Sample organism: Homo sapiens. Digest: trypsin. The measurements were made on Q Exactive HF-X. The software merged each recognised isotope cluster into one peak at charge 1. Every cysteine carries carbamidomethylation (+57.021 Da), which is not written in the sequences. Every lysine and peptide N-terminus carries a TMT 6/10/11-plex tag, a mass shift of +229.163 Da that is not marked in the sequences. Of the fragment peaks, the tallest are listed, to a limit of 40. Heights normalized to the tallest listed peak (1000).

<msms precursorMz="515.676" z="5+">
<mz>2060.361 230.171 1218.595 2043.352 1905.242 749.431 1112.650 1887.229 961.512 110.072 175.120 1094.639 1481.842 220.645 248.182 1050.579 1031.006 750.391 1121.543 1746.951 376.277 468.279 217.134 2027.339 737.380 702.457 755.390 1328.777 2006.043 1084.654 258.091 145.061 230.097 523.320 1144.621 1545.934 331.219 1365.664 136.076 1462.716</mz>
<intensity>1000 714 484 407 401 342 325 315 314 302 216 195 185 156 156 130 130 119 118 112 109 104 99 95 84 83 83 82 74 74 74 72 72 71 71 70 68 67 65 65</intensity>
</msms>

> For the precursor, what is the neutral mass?
Result 2573.344 Da; calc: (m/z − 1.00728) × 5.

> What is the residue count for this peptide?
The peptide has 16 residues.

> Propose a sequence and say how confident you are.
THTGEKPFPCPDCGKR - firm

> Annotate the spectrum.
110.07 imm H, 175.12 y1, 230.17 tag ion, 331.22 b1, 468.28 b2, 737.38 b5-H2O, 749.43 y4, 755.39 b5, 961.51 y6, 1084.65 a6, 1094.64 b6-H2O, 1112.65 b6, 1121.54 y7, 1218.60 y8, 1365.66 y9, 1462.72 y10, 2006.04 y13

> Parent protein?
Zinc finger protein 316 (ZNF316, A6NFI3), residues 394 to 409.

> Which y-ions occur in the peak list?
y1, y4, y6, y7, y8, y9, y10 and y13.

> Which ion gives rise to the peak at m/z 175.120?
The ion at m/z 175.120 is y1, corresponding to the last residue (R), charge 1+.